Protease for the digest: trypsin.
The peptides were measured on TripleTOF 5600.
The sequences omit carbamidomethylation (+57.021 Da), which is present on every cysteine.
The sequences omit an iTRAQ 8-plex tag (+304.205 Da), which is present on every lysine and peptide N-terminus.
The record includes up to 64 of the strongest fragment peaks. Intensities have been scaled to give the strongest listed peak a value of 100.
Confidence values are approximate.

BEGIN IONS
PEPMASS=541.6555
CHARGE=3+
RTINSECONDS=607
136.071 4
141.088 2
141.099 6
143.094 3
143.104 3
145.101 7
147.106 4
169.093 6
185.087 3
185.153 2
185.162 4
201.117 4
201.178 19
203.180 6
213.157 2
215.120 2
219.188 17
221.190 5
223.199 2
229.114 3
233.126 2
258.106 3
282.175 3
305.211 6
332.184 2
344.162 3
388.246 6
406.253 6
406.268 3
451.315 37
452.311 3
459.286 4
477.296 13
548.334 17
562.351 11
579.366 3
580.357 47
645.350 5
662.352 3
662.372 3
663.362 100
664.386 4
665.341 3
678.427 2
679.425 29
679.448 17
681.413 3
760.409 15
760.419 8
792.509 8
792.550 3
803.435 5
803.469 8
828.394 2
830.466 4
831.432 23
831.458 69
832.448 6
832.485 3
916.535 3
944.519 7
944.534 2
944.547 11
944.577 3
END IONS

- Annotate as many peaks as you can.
  451.32 = y1, 580.36 = y2, 679.43 = y3, 792.51 = y4, 406.25 = b1, 477.30 = b2, 548.33 = b3, 663.36 = b4, 760.42 = b5, 831.46 = b6, 944.53 = b7, 562.35 = y2-H2O, 282.18 = y2-NH3(2+), 388.25 = y4-NH3(2+), 459.29 = b2-H2O, 645.35 = b4-H2O, 916.54 = a7, 213.16 = internal IV, 258.11 = internal AAD, 305.21 = cleaved tag

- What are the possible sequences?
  {"TAADPAIVEK": "99%"}

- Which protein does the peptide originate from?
  transketolase (Ahy_A02g006335, A0A445EA33), residues 71 to 80 (shared; other genes: 1).